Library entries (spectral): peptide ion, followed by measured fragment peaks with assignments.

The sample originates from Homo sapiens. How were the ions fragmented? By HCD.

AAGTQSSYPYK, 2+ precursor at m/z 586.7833
1032.504   6
1031.485   22 y9 isotope
1030.483   18 y9
1017.476   8
1012.470   8 y9-H2O
907.443   7
906.452   22
872.411   14 y7
855.390   25 y7-NH3
744.358   55 y6
657.326   16 y5
570.295   15 y4
520.256   13
507.241   16
506.741   5 y9-H2O^2
478.733   6
428.207   7
407.229   100 y3
332.194   9
310.176   15 y2
284.009   8
283.141   5 b4-H2O
269.124   5
266.125   16
261.123   15 YP internal
249.099   15
233.128   22 YP-CO internal
230.113   6 TQ internal
212.104   7 TQ-H2O internal
200.103   9 b3
159.077   7 GT internal
155.093   5
147.113   25 y1
143.081   26 b2
136.076   5 imm. Y
131.082   6 GT-CO internal
130.086   7 y1-NH3
129.103   17 y1-H2O
115.087   31 a2
110.072   27
P(correct): 99%

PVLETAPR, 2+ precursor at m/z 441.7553
785.451   25 y7
686.383   100 y6
669.366   2
668.374   2 y6-H2O
642.355   2
641.344   4
605.842   1
573.300   32 y5
570.306   2
555.289   4 y5-H2O
541.316   1
506.303   1
471.238   4
444.257   29 y4
439.254   2 b4
411.259   1 a4
400.230   1
343.208   4 y3
326.176   2
314.135   1
310.212   5 b3
272.171   5 y2
255.145   13 y2-NH3
243.134   3 LE internal
243.098   2
215.139   2 LE-CO internal
212.139   1
197.129   35 b2
187.144   2
185.165   2
175.119   4 y1
171.149   1
169.134   64 a2
129.103   2
120.081   2
114.056   2
P(correct): 99%

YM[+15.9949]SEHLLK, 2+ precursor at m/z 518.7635
890.409   10 b7
873.453   22 y7
826.413   7 b7-CH4SO
809.456   21 y7-CH4SO
777.325   15 b6
749.331   6 a6
726.416   97 y6
713.326   9 b6-CH4SO
708.405   7 y6-H2O
664.242   13 b5
639.384   8 y5
614.263   6
600.242   6 b5-CH4SO
580.311   16
510.341   16 y4
509.757   6 precursor-H2O^2
486.763   36 precursor-CH4SO^2
478.252   9
467.226   25 SEHL internal
437.230   16 y7^2
415.038   13
405.231   9 y7-CH4SO^2
373.282   11 y3
359.030   7
354.142   17 SEH internal
344.977   10
311.107   21 b2
299.063   56
281.052   6
260.198   19 y2
251.151   6 HL internal
247.108   15 b2-CH4SO
230.082   73
219.114   26
167.056   9
149.045   7
147.113   31 y1
136.076   100 imm. Y
130.087   17 y1-NH3
129.103   18 y1-H2O
P(correct): 99%

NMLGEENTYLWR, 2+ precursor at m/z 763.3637
1280.627   46 y10
1167.542   100 y9
1111.526   18 y8 isotope
1110.526   13 y8
981.478   34 y7
852.436   26 y6
840.377   12
746.383   20
738.395   10 y5
720.402   19
637.350   11 y4
621.363   13
539.333   11
474.283   18 y3
361.198   23 y2
359.173   38 b3
342.151   13 b3-NH3
272.172   33
246.091   61 b2
244.165   29
242.187   17
229.064   12 b2-NH3
218.096   79 a2
185.165   10
175.119   40 y1
170.092   79
159.092   15 imm. W
158.092   11 y1-NH3
153.066   12
147.113   17
143.118   19
136.076   33 imm. Y
131.082   11
130.087   12
129.102   42
120.081   42
110.071   22
104.053   17 imm. M
102.055   10 imm. E
101.071   12
P(correct): 90%